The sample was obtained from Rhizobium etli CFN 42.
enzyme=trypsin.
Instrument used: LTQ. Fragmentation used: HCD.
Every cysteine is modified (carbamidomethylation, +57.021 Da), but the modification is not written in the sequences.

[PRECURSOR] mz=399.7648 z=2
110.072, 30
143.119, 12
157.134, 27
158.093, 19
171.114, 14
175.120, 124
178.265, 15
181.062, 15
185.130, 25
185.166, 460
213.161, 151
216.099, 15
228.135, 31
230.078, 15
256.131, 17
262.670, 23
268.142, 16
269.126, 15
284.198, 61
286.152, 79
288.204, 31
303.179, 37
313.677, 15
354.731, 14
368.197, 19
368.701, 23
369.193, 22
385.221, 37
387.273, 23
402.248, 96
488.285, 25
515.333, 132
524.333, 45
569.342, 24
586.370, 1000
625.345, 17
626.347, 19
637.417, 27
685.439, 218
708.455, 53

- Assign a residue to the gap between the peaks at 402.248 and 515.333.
  Spacing 113.085 -> leucine or isoleucine (L/I), residue mass 113.084.

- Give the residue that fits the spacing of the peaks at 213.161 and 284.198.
  Gap: 71.037 | Match: alanine (A) | Residue mass: 71.037

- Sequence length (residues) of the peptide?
  Peptide length = 7 residues.

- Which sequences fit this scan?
  - IVALVQR (prob. 99%)

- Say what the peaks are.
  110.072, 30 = unassigned
143.119, 12 = int. VA-CO
157.134, 27 = int. AL-CO
158.093, 19 = y1-NH3
171.114, 14 = int. VA
175.120, 124 = y1
178.265, 15 = unassigned
181.062, 15 = unassigned
185.130, 25 = int. AL
185.166, 460 = a2
213.161, 151 = b2
216.099, 15 = unassigned
228.135, 31 = int. VQ
230.078, 15 = unassigned
256.131, 17 = unassigned
262.670, 23 = unassigned
268.142, 16 = unassigned
269.126, 15 = unassigned
284.198, 61 = b3
286.152, 79 = y2-NH3
288.204, 31 = unassigned
303.179, 37 = y2
313.677, 15 = unassigned
354.731, 14 = unassigned
368.197, 19 = unassigned
368.701, 23 = unassigned
369.193, 22 = unassigned
385.221, 37 = y3-NH3
387.273, 23 = unassigned
402.248, 96 = y3
488.285, 25 = unassigned
515.333, 132 = y4
524.333, 45 = unassigned
569.342, 24 = y5-NH3
586.370, 1000 = y5
625.345, 17 = unassigned
626.347, 19 = unassigned
637.417, 27 = unassigned
685.439, 218 = y6
708.455, 53 = unassigned

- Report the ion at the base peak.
  The peak at m/z 586.370 is the ion y5, which here means the last 5 residues (ALVQR), charge 1+.

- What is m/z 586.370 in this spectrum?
  The signal at m/z 586.370 corresponds to y5, namely the last 5 residues (ALVQR), charge 1+.

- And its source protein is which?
  Cold shock protein (cspA3, Q2K913), residues 72 to 78.